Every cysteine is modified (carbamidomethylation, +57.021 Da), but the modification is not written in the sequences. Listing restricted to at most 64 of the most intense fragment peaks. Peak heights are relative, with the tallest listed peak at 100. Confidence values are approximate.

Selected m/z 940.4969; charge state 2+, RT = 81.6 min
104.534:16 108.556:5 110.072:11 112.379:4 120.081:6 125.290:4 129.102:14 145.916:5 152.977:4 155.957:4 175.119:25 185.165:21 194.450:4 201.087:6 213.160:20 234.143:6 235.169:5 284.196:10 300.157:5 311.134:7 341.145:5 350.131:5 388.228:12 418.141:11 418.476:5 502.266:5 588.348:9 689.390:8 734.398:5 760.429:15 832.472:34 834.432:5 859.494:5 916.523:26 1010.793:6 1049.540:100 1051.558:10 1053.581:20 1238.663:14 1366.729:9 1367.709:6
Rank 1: VIAETGAGQHGVATATVAAR
Confidence: probable
Modified residues: none
Calculated monoisotopic mass: 1878.9912 Da
Matched intensity: 42%
Backbone bonds with an ion: 12 of 19
Source protein: Tryptophan synthase beta chain (trpB, Q7WD04)
Organism: Bordetella bronchiseptica
Measured neutral mass: 1878.979 Da
Residues the ladder does not order: V1-I2, G6-A7, G8-Q9, A15-A19
Ions assigned:
y1 175.119
y6 588.348
y7 689.390
y8 760.429
y9 859.494
y10 916.523
y11 1053.581
y13 1238.663
y15 1366.729
y16^2+ 734.398
y18^2+ 834.432
b2 213.160
b3 284.196
a2 185.165
int AE 201.087
H immonium 110.072

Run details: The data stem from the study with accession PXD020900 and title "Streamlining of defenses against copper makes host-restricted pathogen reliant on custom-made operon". Sample species: Bordetella bronchiseptica. French press lysis; ultracentrifugation into soluble and insoluble fractions; short SDS-PAGE stacking, one gel slice per sample, in-gel trypsin digestion; nanoLC C18 500 mm, 170 min gradient; Q Exactive HCD top-15 DDA. The sample: material: cells; medium: Stainer-Scholte medium. Enzyme used for proteolysis: trypsin. MS/MS acquired on Q Exactive.